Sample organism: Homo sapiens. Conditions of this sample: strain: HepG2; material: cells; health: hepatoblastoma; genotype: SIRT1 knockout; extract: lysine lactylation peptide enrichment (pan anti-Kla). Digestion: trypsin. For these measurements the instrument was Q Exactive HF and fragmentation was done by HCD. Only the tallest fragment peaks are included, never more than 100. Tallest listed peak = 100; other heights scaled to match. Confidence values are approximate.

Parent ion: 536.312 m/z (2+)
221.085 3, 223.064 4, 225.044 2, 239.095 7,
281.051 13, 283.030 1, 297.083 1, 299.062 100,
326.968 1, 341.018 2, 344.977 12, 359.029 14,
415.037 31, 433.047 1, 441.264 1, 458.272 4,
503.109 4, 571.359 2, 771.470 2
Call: ATQK[Lactyl]LPVSR
Probability correct: 40%
Other candidates: other (prob. 60%)
Neutral mass: 1070.609 Da
Ion assignments:
458.272	y_4
571.359	y_5
771.470	y_6
441.264	y_7-H2O(2+)